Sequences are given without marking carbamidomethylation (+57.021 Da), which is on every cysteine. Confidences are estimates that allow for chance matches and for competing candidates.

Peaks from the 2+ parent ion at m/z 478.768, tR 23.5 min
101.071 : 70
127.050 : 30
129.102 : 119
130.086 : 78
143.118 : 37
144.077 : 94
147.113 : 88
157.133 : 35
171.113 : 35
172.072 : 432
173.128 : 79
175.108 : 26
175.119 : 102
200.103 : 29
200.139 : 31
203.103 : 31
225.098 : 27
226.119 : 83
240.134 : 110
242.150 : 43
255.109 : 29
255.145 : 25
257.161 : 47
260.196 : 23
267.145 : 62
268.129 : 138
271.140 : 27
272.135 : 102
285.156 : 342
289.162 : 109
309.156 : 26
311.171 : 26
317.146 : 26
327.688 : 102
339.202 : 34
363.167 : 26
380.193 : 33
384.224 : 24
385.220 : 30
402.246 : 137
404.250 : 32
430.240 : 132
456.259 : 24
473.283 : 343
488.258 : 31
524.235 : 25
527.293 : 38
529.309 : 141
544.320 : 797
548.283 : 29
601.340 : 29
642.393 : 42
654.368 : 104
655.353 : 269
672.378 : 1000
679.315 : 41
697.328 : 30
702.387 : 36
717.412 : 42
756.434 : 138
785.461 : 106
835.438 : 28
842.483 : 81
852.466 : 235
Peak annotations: 101.071 [immonium Q] | 143.118 [int. GL-CO] | 144.077 [a2] | 171.113 [int. GL] | 172.072 [b2] | 175.119 [y1] | 200.103 [int. QA] | 242.150 [int. LQ] | 257.161 [a3] | 267.145 [b3-H2O] | 268.129 [b3-NH3] | 271.140 [int. QAA] | 272.135 [y2-NH3] | 285.156 [b3] | 289.162 [y2] | 384.224 [int. LQAA] | 385.220 [y3-NH3] | 402.246 [y3] | 456.259 [y4-NH3] | 473.283 [y4] | 527.293 [y5-NH3] | 544.320 [y5] | 655.353 [y6-NH3] | 672.378 [y6] | 785.461 [y7] | 842.483 [y8]
Peptide: NGLQAAINR (confidence 0.99)
Modified residues: none; Formula: C39H69N15O13; Calculated monoisotopic mass: 955.5199 Da; Explained intensity: 67%; Backbone bonds with an ion: 8 of 8; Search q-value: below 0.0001; Protein's organism: Flavobacterium johnsoniae; Measured neutral mass: 955.521 Da

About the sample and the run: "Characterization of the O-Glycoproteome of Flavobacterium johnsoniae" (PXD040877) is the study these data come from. The sample comes from Flavobacterium johnsoniae UW101. Sample conditions: strain: UW101; extract: SDS-PAGE gel bands, trypsin digest. Proteins were digested with trypsin. Recorded on Orbitrap Fusion Lumos.